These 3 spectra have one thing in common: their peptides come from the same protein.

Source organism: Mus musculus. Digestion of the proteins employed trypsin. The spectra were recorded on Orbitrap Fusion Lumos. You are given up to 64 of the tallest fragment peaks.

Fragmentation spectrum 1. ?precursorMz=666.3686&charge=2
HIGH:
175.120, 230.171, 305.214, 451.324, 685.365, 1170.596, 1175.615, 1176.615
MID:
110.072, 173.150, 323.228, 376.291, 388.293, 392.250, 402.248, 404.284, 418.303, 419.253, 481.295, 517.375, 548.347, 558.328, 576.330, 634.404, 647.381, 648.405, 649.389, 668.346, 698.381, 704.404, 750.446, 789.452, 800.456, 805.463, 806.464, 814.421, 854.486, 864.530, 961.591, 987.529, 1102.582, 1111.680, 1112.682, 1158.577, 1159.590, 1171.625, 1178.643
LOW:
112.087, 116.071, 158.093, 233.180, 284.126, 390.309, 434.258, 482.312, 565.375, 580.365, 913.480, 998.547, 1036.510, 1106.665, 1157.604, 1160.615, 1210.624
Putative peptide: [TMTpro]-NVEGPEGLGR
Conf.: 0.99
Fragment annotation: 685.365 = y_7; 175.120 = y_1; 305.214 = cleaved tag; 402.248 = y_4; 419.253 = b_1; 704.404 = b_4; 668.346 = y_7-NH3; 647.381 = b_3; 814.421 = y_8; 158.093 = y_1-NH3; 913.480 = y_9; 1157.604 = b_9; 112.087 = immonium R-NH3

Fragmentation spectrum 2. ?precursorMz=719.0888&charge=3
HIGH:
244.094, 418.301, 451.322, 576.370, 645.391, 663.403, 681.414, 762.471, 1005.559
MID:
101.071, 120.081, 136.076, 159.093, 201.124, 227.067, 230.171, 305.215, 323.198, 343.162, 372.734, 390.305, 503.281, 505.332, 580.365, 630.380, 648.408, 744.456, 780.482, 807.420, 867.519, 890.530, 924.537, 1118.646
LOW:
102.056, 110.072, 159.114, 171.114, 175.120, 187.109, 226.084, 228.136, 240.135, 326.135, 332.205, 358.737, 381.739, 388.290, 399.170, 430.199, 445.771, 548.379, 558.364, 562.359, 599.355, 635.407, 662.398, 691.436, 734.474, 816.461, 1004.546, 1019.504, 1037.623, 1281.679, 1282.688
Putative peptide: [TMTpro]-LSASVQDILGSVTEK[TMTpro]
Conf.: 0.99
Fragment annotation: 1005.559 = b_7; 663.403 = b_4; 681.414 = y_3; 762.471 = b_5; 451.322 = y_1; 244.094 = internal QD; 645.391 = b_4-H2O; 418.301 = b_1; 576.370 = b_3; 580.365 = y_2; 744.456 = b_5-H2O; 924.537 = y_6; 305.215 = cleaved tag; 890.530 = b_6; 343.162 = internal VQD; 201.124 = internal VT; 390.305 = a_1; 780.482 = y_4; 101.071 = immonium Q; 1118.646 = b_8; 505.332 = b_2; 867.519 = y_5; 734.474 = a_5; 381.739 = y_4-H2O²⁺; 228.136 = internal VQ; 558.364 = b_3-H2O; 1037.623 = y_7; 548.379 = a_3; 332.205 = y_3-H2O²⁺; 635.407 = a_4; 159.114 = internal SV-CO; 171.114 = internal LG; 430.199 = internal SVQD; 562.359 = y_2-H2O; 102.056 = immonium E; 187.109 = internal SV

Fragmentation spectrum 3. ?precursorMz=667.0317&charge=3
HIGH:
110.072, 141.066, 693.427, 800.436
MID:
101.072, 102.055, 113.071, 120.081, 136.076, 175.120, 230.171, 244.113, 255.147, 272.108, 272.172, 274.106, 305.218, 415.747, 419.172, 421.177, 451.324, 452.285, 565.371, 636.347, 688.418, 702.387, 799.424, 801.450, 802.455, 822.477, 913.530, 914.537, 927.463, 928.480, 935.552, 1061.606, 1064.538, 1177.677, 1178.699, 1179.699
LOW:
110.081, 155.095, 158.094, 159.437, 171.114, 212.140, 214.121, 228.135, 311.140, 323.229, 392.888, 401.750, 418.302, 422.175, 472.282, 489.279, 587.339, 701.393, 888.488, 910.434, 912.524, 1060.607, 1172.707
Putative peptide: [TMTpro]-FLQELHQYFVQSR
Conf.: 0.99
Fragment annotation: 110.072 = immonium H; 693.427 = b_3; 799.424 = y_6; 822.477 = b_4; 120.081 = immonium F; 927.463 = y_7; 175.120 = y_1; 565.371 = b_2; 452.285 = b_1; 636.347 = y_5; 136.076 = immonium Y; 101.072 = immonium Q; 1064.538 = y_8; 935.552 = b_5; 102.055 = immonium E; 158.094 = y_1-NH3; 910.434 = y_7-NH3; 311.140 = internal YF; 489.279 = y_4; 228.135 = internal VQ

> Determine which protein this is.
Rap guanine nucleotide exchange factor-like 1 (Rapgefl1, Q68EF8).

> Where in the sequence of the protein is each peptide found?
FLQELHQYFVQSR (193-205), NVEGPEGLGR (206-215), LSASVQDILGSVTEK (334-348).

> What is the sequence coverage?
In residues: 38 of 662, or 6%.